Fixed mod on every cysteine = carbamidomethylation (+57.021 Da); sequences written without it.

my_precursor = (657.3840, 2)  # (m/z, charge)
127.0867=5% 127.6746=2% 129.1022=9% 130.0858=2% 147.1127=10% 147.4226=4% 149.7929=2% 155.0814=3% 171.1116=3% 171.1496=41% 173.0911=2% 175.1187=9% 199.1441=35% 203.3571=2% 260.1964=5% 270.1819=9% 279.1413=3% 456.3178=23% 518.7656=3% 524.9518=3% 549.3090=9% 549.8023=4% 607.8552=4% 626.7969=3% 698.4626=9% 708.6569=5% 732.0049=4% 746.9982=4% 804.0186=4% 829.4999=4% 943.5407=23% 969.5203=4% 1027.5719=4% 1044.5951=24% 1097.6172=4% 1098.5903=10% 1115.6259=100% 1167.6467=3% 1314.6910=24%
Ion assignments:
1115.63 y10
171.15 a2
199.14 b2
1044.60 y9
456.32 y4
943.54 y8
147.11 y1
1098.59 y10-NH3
549.31 y10-H2O^2
698.46 y6
129.10 y1-H2O
270.18 b3
260.20 y2
1027.57 y9-NH3
1097.62 y10-H2O
829.50 y7
607.86 y11^2
549.80 y10-NH3^2
155.08 int. AT-H2O
171.11 int. VA
1167.65 b11
130.09 y1-NH3
173.09 int. AT
Best match: VVATNMNKPVLK - 99%
Monoisotopic mass: 1312.7537 Da
Share of listed intensity explained: 81%
Backbone bonds with an ion: 9 of 11
Observed mass: 1312.753 Da
Order taken from the database: N7-K8, P9-V10

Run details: The study covers Spodoptera frugiperda and Trichoplusia ni. Sample conditions: strain: High Five; material: cells; extract: tryptic peptides, high pH reversed-phase prefractionated; method: MaxQuant Andromeda peak list, HCD FTMS. The peptides result from digestion with trypsin. Multiply charged fragments may be listed at their singly charged m/z, since the data were charge-deconvoluted.